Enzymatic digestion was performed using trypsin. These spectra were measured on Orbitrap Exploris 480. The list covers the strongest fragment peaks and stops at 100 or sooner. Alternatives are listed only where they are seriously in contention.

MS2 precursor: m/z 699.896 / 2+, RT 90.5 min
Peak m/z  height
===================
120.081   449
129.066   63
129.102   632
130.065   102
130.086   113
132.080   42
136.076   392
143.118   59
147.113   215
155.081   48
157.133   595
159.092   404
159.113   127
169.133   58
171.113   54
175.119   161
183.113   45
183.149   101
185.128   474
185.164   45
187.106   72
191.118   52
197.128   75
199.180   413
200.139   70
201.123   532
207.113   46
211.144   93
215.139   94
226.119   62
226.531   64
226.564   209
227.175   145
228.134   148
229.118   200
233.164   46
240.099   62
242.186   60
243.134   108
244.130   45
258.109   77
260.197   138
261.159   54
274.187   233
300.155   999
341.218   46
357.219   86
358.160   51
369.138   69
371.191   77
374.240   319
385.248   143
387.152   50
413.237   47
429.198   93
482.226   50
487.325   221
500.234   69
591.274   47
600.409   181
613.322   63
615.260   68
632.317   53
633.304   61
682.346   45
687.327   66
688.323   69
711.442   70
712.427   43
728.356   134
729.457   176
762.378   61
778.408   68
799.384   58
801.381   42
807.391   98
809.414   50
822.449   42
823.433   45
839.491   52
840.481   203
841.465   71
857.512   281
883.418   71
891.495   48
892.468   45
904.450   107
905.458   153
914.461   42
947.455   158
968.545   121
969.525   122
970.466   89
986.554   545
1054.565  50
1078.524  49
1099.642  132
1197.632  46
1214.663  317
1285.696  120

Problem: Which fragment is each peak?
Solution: 147.11 is y1, 260.20 is y2, 374.24 is y3, 487.33 is y4, 600.41 is y5, 729.46 is y6, 857.51 is y7, 986.55 is y8, 1099.64 is y9, 1214.66 is y10, 1285.70 is y11, 185.13 is b2, 300.16 is b3, 413.24 is b4, 799.38 is b7, 129.10 is y1-H2O, 130.09 is y1-NH3, 242.19 is y2-H2O, 711.44 is y6-H2O, 712.43 is y6-NH3, 840.48 is y7-NH3, 968.55 is y8-H2O, 969.53 is y8-NH3, 1197.63 is y10-NH3, 157.13 is a2, 385.25 is a4, 199.18 is int(LL-CO), 200.14 is int(LN-CO), 201.12 is int(DI-CO), 215.14 is int(IE-CO), 227.18 is int(LL), 228.13 is int(LN), 229.12 is int(DI), 240.10 is int(EQ-H2O), 243.13 is int(IE), 258.11 is int(EQ), 341.22 is int(LLN), 358.16 is int(DIE), 369.14 is int(EQE-H2O), 371.19 is int(IEQ), 387.15 is int(EQE), 429.20 is int(ADIE), 500.23 is int(IEQE)

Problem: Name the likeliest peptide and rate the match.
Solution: {"LADIEQELLNLK": "almost certain, 99%"}

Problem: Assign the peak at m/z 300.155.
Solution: It is b3 at m/z 300.155: the first 3 residues (LAD), charge 1+.

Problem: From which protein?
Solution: Uncharacterized protein (Ferpe_1377, H9UD60), residues 99 to 110.